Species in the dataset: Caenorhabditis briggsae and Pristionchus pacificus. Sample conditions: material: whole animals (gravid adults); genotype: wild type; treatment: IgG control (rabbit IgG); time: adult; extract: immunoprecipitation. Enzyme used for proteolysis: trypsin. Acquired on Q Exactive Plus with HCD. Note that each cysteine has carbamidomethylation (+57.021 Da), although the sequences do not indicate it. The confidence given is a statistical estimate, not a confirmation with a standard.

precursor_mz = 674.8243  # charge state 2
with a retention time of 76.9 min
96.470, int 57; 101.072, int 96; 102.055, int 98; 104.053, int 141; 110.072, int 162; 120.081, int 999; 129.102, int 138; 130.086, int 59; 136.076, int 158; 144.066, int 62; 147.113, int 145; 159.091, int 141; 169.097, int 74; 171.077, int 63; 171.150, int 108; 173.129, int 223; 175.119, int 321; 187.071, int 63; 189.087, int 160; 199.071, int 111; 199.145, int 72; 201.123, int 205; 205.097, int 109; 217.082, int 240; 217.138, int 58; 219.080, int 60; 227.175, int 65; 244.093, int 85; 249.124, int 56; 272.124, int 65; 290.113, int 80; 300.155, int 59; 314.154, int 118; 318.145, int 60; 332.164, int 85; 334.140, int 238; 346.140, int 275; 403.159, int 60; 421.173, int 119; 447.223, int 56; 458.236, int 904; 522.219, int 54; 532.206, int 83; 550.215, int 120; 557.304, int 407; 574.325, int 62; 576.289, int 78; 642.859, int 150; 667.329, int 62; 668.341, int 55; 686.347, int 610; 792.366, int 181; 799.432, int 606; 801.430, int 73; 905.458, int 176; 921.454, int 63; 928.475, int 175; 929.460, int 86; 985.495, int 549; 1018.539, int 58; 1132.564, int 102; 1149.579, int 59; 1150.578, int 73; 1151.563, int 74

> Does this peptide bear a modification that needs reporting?
No, none to report.

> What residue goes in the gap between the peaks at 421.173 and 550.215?
The step is 129.042; glutamate (E) has residue mass 129.043 and matches it.

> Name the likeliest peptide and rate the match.
DTFGELEVPADR 99%

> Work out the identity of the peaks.
102.055 imm. E; 120.081 imm. F; 169.097 int. PA; 175.119 y1; 187.071 int. GE; 189.087 a2; 199.071 b2-H2O; 205.097 int. FG; 217.082 b2; 249.124 int. TF; 300.155 int. GEL; 334.140 int. FGE; 346.140 b3-H2O; 403.159 b4-H2O; 421.173 b4; 447.223 int. FGEL; 458.236 y4; 522.219 a5; 532.206 b5-H2O; 550.215 b5; 557.304 y5; 668.341 y6-H2O; 686.347 y6; 799.432 y7; 928.475 y8; 985.495 y9; 1132.564 y10

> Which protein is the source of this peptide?
fumarate hydratase (WBGene00114387, A0A2A6BQW2, Pristionchus pacificus), residues 476 to 487.

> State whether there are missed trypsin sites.
No missed sites.

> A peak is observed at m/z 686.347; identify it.
Identity of m/z 686.347: y6 - the last 6 residues (EVPADR), charge 1+.

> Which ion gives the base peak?
The annotation at m/z 120.081 is imm. F, which stands for the immonium ion of phenylalanine.